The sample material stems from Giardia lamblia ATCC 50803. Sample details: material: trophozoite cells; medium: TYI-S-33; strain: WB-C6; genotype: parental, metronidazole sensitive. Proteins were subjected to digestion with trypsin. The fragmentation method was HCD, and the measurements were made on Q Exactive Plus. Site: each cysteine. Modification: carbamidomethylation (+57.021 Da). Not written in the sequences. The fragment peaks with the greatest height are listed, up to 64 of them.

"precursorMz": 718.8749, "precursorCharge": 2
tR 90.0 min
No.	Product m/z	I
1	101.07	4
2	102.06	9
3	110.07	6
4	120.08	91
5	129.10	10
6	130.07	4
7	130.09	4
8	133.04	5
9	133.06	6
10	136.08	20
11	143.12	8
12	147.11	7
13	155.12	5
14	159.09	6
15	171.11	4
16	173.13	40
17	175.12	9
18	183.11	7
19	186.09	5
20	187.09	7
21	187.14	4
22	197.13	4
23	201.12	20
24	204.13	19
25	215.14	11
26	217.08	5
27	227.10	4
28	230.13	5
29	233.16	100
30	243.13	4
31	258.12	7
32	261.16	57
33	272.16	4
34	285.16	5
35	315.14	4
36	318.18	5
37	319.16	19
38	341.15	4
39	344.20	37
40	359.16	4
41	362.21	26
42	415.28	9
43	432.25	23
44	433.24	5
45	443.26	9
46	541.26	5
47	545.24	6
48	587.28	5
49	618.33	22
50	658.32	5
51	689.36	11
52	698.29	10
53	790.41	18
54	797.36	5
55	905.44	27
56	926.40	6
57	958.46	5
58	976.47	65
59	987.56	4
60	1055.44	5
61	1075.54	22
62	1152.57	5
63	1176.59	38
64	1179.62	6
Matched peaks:
* 147.11 = y1
* 204.13 = y2
* 319.16 = y3
* 432.25 = y4
* 618.33 = y5
* 689.36 = y6
* 790.41 = y7
* 905.44 = y8
* 976.47 = y9
* 1075.54 = y10
* 1176.59 = y11
* 261.16 = b2
* 362.21 = b3
* 129.10 = y1-H2O
* 130.09 = y1-NH3
* 958.46 = y9-H2O
* 344.20 = b3-H2O
* 443.26 = b4-H2O
* 233.16 = a2
* 143.12 = int(VA-CO)
* 171.11 = int(VA)
* 173.13 = int(TV-CO)
* 183.11 = int(TV-H2O)
* 187.14 = int(LT-CO)
* 197.13 = int(LT-H2O)
* 201.12 = int(TV)
* 215.14 = int(LT)
* 217.08 = int(DT)
* 230.13 = int(AW-CO)
* 258.12 = int(AW)
* 120.08 = immonium F
* 159.09 = immonium W
Top hit: FLTVADTAWLDGK, secure, 99%
PTMs: none
Molecular formula: C67H101N15O20
Monoisotopic mass: 1435.7347 Da
Precursor mass error: +0.4 ppm
Explained intensity: 79%
Cleavages seen: 11 of 12
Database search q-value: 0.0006
Source protein: Peptidyl-prolyl cis-trans isomerase (GL50803_0017163, A8BC67)
Organism: Giardia intestinalis
Measured neutral mass: 1435.735 Da
Peptide ends: one end was not made by the enzyme
Order not shown by the fragments: F1-L2